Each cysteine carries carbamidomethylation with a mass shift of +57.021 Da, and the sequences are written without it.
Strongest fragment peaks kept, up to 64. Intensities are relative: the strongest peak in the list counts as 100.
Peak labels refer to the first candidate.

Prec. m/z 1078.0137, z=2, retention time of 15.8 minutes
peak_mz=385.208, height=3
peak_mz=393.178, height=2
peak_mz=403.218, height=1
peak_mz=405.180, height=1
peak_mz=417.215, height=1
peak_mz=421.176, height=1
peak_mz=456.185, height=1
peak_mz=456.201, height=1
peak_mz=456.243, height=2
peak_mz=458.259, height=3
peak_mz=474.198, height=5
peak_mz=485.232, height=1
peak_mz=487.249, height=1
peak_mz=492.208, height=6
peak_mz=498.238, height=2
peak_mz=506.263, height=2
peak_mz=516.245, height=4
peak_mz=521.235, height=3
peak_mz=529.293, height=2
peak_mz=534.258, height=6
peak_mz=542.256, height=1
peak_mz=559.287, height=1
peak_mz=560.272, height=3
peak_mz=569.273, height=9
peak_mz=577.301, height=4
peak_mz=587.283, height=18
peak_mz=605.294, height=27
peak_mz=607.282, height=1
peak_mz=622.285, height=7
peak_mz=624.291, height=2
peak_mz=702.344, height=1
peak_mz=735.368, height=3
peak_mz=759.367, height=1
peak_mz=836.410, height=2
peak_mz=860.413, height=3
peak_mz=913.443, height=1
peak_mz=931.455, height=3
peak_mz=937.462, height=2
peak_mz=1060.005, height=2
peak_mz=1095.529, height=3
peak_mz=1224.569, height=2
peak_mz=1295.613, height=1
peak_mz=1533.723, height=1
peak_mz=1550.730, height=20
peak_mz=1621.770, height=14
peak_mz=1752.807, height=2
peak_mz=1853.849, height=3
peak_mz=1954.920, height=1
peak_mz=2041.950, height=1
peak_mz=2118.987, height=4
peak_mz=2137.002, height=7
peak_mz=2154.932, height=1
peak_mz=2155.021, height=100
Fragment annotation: 393.178 = y3 | 521.235 = y4 | 622.285 = y5 | 735.368 = y6 | 836.410 = y7 | 937.462 = y8 | 1095.529 = y10 | 1224.569 = y11 | 1295.613 = y12 | 1550.730 = y15 | 1621.770 = y16 | 1752.807 = y17 | 1853.849 = y18 | 1954.920 = y19 | 2041.950 = y20 | 403.218 = b4 | 534.258 = b5 | 605.294 = b6 | 702.344 = b7 | 759.367 = b8 | 860.413 = b9 | 931.455 = b10 | 1533.723 = b16 | 385.208 = b4-18 | 516.245 = b5-18 | 587.283 = b6-18 | 913.443 = b10-18 | 506.263 = a5 | 577.301 = a6 | 2155.021 = prec | 405.180 = internal TTMA | 421.176 = internal STTM
Interpretation: LSTTMAPGTAEGTTTITQDMK [0.99]
Modified residues: none
Precursor error: -2.6 ppm
Bond coverage: 17 of 20
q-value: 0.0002
From protein: Outer membrane autotransporter barrel domain protein (Amuc_0687, B2UPY9)
Organism: Akkermansia muciniphila
Measured neutral mass: 2154.013 Da
Stretches of unproven order: G12-T13, D19-K21

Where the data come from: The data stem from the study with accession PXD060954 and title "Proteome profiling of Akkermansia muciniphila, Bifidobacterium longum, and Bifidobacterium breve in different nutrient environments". The sample under study is from Akkermansia muciniphila ATCC BAA-835. Sample details: strain: ATCC BAA-835; treatment: monoculture; medium: BHI base medium; material: cell pellet; time: 24 h. Enzyme used for proteolysis: trypsin. MS instrument: timsTOF Pro.